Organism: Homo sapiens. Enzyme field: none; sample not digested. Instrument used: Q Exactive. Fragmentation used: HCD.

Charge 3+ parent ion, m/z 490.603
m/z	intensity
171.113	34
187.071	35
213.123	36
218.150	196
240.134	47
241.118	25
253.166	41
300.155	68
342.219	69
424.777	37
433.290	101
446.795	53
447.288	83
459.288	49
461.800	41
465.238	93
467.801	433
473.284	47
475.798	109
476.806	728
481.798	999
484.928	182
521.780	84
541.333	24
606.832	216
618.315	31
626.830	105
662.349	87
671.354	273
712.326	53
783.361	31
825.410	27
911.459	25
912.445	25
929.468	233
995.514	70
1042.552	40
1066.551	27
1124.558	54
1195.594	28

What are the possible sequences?
KEGILPERAEEAK
How sure: firm, 99%

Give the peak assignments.
218.15 [y2] | 929.47 [y8] | 465.24 [y8++] | 1042.55 [y9] | 521.78 [y9++] | 606.83 [y11++] | 671.35 [y12++] | 541.33 [b5] | 626.83 [b11++] | 662.35 [b12++] | 911.46 [y8-H2O] | 912.45 [y8-NH3] | 240.13 [b2-H2O] | 241.12 [b2-NH3] | 618.32 [b11-NH3++] | 484.93 [prec-NH3+++] | 300.16 [internal EGI] | 712.33 [internal PERAEE]

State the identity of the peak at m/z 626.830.
m/z 626.830 is assigned as b11++, that is, the first 11 residues (KEGILPERAEE), charge 2+.

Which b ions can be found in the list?
b5, b11 and b12.

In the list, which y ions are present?
y2, y8, y9, y11 and y12.

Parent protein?
Alpha-endosulfine (ENSA, O43768), residues 24 to 36.